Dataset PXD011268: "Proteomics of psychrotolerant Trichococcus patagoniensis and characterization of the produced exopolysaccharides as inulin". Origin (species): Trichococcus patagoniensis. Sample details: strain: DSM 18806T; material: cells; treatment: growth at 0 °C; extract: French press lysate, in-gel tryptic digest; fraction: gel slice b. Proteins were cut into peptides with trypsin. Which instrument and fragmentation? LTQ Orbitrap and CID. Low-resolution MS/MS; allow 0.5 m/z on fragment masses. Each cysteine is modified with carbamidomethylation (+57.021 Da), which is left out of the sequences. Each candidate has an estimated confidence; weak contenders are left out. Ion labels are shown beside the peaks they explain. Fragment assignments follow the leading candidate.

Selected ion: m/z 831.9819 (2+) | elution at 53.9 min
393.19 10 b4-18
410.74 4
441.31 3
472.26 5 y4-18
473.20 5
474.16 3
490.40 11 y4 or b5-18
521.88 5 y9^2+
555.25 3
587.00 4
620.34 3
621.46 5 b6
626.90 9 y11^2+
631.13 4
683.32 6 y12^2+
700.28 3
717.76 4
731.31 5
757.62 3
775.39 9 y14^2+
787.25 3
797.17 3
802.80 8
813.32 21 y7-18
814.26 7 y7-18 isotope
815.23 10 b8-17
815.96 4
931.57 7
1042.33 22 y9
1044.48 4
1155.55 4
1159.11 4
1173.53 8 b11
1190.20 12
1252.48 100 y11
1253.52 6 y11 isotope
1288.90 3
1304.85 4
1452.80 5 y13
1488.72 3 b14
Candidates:
1. IPSIPLPNLLDSLDR - 0.99
Elemental formula: C75H127N19O23; Error: +8.4 ppm; Explained intensity: 71%; Backbone bonds with an ion: 7 of 14; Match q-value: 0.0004; Residues whose order the peaks leave open: P5-L6, P7-D11, S12-D14